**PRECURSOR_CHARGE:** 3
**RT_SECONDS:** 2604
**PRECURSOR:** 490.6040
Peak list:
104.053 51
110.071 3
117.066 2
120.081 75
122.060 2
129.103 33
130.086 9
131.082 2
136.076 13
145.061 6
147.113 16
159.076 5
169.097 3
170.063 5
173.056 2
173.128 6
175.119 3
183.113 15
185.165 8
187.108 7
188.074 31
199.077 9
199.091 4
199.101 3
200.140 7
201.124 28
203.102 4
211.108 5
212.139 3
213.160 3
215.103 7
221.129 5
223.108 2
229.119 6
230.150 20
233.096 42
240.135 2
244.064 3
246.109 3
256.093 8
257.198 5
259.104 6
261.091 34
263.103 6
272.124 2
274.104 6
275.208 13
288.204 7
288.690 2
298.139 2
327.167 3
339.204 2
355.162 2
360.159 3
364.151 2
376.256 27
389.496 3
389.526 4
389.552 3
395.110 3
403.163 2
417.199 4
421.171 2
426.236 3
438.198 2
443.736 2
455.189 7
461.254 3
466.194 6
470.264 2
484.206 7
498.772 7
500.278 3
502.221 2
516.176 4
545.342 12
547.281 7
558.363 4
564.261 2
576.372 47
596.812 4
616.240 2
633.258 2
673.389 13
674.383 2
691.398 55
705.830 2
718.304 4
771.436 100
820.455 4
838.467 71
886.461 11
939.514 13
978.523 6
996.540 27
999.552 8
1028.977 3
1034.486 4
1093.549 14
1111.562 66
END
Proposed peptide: SGNIVLDPEKELR, high, 90%
Modifications: none
Mass error: +1.1 ppm
Bonds covered: 9 of 12
Residues whose order the peaks leave open: S1-G2, I4-V5, K10-E11
Ion assignments: 175.119 y1 | 288.204 y2 | 545.342 y4 | 674.383 y5 | 771.436 y6 | 886.461 y7 | 443.736 y7++ | 999.552 y8 | 500.278 y8++ | 145.061 b2 | 259.104 b3 | 355.162 b4-NH3 | 117.066 a2
Probably co-isolated: MEVDGTFDSLTKK, 3+, precursor 490.91. Ions: 147.113 y1 | 261.091 b2 | 275.208 y2 | 360.159 b3 | 376.256 y3 | 576.372 y5 | 633.258 b6 | 691.398 y6 | 838.467 y7 | 939.514 y8 | 996.540 y9 | 1111.562 y10

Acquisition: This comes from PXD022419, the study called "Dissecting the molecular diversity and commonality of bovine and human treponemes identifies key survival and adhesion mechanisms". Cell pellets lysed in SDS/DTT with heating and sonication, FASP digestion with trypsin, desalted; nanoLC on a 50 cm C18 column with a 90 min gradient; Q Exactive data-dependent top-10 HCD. The sample: organism: Treponema phagedenis; material: cell pellet. Enzyme used for proteolysis: trypsin. Instrument for these spectra: Q Exactive.